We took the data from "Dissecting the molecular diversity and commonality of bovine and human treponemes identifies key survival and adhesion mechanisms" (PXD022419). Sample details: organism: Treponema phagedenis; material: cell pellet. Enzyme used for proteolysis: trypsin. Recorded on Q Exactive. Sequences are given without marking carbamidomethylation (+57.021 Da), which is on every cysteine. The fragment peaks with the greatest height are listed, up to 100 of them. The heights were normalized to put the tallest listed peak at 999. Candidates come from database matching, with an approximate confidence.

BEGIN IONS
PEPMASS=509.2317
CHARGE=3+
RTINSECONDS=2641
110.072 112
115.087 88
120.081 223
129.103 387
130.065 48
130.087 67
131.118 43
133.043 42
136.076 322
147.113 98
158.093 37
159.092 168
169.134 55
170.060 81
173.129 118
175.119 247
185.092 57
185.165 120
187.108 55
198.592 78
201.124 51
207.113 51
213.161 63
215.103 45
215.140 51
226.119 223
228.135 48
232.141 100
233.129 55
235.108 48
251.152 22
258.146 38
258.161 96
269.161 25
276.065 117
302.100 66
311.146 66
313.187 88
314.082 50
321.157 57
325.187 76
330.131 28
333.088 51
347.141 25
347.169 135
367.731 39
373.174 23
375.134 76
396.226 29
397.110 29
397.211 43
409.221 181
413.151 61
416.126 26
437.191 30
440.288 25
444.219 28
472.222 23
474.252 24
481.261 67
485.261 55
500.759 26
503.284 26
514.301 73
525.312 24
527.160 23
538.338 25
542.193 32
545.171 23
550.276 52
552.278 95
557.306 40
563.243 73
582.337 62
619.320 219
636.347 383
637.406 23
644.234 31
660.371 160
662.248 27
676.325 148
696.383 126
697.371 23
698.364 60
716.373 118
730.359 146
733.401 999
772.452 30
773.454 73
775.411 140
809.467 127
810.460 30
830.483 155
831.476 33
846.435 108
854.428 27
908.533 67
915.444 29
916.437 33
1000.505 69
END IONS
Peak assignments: 133.043 = a1 | 136.076 = imm(Y) | 158.093 = y1-NH3 | 175.119 = y1 | 276.065 = b2 | 321.157 = y2-NH3 | 325.187 = int PQV | 347.141 = a3 | 375.134 = b3 | 396.226 = int PQVA | 409.221 = y3 | 619.320 = y5-NH3 | 636.347 = y5 | 644.234 = b6-H2O | 662.248 = b6 | 716.373 = y6-NH3 | 733.401 = y6
Best match: CDVETGMPQVAYR, 0.99
Mods: only the fixed ones
Elemental formula: C63H100N18O22S2
Theoretical neutral mass: 1524.6701 Da
Precursor error: +2.1 ppm
Share of listed intensity explained: 34%
Residues whose order the peaks leave open: C1-D2, E4-G6, Q9-V10, A11-Y12
Likely also present: AKIETAADDVLVINGHQIK [z=4] - 147.113 = y1 | 525.312 = y4 | 582.337 = y5 | 696.383 = y6 | 809.467 = y7 | 908.533 = y8 | 915.444 = b9